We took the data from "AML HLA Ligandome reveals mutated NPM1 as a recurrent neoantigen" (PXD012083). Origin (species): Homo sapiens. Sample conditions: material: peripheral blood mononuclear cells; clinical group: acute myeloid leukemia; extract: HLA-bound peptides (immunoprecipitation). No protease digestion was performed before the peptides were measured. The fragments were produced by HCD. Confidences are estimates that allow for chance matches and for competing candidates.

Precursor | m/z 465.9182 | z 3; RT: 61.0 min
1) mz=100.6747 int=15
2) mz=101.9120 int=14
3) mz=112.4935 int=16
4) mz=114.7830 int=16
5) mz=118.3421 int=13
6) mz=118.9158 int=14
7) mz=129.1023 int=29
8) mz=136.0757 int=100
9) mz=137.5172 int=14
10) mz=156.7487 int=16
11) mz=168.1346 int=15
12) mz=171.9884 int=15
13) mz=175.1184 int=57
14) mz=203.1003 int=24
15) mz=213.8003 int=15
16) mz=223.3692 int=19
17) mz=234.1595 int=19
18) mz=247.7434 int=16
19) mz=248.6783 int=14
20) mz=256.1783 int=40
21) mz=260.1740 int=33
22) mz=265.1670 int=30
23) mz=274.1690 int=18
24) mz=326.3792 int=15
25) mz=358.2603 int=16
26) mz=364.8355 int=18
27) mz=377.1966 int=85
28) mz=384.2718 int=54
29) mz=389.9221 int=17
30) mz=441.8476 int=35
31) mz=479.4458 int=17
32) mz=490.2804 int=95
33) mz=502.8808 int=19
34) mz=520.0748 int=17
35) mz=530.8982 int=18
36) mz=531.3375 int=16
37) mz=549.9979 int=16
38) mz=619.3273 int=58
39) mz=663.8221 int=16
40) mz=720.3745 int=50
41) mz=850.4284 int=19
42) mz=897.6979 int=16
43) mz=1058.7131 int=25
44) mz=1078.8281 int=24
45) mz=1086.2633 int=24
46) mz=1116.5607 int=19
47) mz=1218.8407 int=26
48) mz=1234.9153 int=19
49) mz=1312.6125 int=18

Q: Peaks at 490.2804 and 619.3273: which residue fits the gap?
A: Here the gap is 129.0469, a match for glutamate (E) with its residue mass of 129.0426.

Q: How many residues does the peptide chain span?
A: Peptide length = 11 residues.

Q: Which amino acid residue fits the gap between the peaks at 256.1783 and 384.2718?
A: The two peaks differ by 128.0935; this matches lysine (K), residue mass 128.0950.

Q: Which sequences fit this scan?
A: RVKYETELAMR
Confidence in the match: 0.99

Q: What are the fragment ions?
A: 136.0757 immonium Y, 175.1184 y1, 256.1783 b2, 265.1670 b4-18^2, 274.1690 b4^2, 377.1966 y3, 384.2718 b3, 490.2804 y4, 619.3273 y5, 720.3745 y6